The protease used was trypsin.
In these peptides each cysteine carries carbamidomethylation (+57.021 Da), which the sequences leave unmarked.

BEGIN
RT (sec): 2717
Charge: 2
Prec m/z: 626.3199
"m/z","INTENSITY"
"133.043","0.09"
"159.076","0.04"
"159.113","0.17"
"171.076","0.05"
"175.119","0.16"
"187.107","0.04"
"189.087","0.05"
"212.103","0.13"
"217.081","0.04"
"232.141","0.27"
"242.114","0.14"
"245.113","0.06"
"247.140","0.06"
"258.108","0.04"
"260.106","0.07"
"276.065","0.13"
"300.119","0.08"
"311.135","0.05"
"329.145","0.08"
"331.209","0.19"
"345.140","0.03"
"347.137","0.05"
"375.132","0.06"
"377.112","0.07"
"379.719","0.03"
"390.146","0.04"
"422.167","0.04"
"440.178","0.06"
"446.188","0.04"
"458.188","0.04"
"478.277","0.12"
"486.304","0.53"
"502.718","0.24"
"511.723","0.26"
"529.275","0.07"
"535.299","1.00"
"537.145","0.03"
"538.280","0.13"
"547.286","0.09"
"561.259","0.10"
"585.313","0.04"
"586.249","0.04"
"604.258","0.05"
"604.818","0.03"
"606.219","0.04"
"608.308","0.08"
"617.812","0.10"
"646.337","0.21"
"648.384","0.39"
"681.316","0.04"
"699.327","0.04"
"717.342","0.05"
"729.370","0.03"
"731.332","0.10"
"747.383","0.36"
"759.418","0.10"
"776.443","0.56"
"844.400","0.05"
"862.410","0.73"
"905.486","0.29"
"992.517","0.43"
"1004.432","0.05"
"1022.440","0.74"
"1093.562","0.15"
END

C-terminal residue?
Arginine, R.

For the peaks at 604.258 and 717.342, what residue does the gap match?
Observed 113.084, residue mass 113.084, matched to leucine or isoleucine (L/I).

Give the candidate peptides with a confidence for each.
ASTSEQLGFVGR - firm

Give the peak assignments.
175.119 -> y1; 232.141 -> y2; 331.209 -> y3; 478.277 -> y4; 535.299 -> y5; 648.384 -> y6; 776.443 -> y7; 905.486 -> y8; 992.517 -> y9; 1093.562 -> y10; 547.286 -> y10++; 159.076 -> b2; 604.258 -> b6; 717.342 -> b7; 759.418 -> y7-NH3; 538.280 -> y10-H2O++; 242.114 -> b3-H2O; 329.145 -> b4-H2O; 458.188 -> b5-H2O; 586.249 -> b6-H2O; 699.327 -> b7-H2O; 617.812 -> precursor-NH3++; 171.076 -> ST-H2O internal; 189.087 -> ST internal; 217.081 -> SE internal; 258.108 -> EQ internal; 345.140 -> SEQ internal; 446.188 -> TSEQ internal